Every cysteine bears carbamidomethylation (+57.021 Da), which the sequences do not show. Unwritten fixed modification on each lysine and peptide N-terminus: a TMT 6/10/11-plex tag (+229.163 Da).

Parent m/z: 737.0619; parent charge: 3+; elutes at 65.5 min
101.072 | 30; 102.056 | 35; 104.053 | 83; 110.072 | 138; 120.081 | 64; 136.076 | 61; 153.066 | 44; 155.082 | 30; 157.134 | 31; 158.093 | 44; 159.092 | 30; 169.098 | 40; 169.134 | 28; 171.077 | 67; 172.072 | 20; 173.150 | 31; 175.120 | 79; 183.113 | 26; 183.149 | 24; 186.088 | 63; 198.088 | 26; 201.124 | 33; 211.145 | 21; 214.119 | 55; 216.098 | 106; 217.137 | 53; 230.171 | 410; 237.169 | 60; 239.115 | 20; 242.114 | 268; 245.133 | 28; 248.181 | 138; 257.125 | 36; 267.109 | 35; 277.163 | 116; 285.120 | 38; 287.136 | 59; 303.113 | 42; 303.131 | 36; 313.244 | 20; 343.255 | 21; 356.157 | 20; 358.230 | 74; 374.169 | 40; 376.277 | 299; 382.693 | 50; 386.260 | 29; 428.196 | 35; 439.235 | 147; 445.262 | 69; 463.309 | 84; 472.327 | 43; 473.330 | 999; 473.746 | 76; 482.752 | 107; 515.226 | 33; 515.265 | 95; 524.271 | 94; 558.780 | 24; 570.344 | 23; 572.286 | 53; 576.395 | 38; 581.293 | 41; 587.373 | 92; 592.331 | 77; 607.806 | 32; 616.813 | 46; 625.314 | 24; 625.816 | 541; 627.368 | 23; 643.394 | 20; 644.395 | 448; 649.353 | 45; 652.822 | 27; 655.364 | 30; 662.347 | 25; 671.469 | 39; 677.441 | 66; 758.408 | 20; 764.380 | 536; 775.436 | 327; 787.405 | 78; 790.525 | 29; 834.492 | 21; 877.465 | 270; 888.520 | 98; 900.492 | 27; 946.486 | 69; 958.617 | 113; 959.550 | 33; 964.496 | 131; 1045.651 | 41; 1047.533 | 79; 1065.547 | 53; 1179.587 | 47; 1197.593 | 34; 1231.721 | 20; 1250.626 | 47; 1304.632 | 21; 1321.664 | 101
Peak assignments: 101.072 is Q immonium | 104.053 is M immonium | 120.081 is F immonium | 158.093 is int. NA-CO | 172.072 is int. GN | 183.113 is int. LS-H2O | 186.088 is int. NA | 198.088 is int. TN-H2O | 201.124 is int. LS | 216.098 is int. TN | 217.137 is int. IM-CO | 230.171 is tag ion | 237.169 is y2^2 | 245.133 is int. IM | 257.125 is int. NAA | 285.120 is int. STN-H2O | 287.136 is int. TNA | 303.113 is int. MGN | 303.131 is int. STN | 358.230 is b1 | 374.169 is int. STNA | 376.277 is y1 | 445.262 is b2 | 473.330 is y2 | 570.344 is y3-NH3 | 587.373 is y3 | 592.331 is b3 | 627.368 is y4-NH3 | 644.395 is y4 | 649.353 is b4 | 758.408 is y5-NH3 | 764.380 is b5 | 775.436 is y5 | 877.465 is b6 | 888.520 is y6 | 946.486 is b7-H2O | 959.550 is y7 | 964.496 is b7 | 1047.533 is b8-H2O | 1065.547 is b8 | 1179.587 is b9 | 1250.626 is b10 | 1304.632 is b11-NH3 | 1321.664 is b11
Call: QSFGDLSTNAAIMGNPK, 99%
Modified residues: only the fixed ones
Precursor mass error: +1.1 ppm
Matched intensity: 60%
Bonds covered: 16 of 16
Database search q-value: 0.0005
Source protein: Hemoglobin subunit epsilon 1 (HBE1, A0A669DNM1)
Position in protein: 44-60
Species: Oreochromis niloticus
Termini: one end was not made by the enzyme
Order not shown by the fragments: none

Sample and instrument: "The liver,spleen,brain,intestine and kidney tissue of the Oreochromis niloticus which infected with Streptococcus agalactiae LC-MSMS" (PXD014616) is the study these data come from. Organism: Oreochromis niloticus niloticus. Recorded for this sample: fraction: 5. Cleavage enzyme: trypsin. The measurements used Q Exactive as the mass spectrometer and HCD for fragmentation.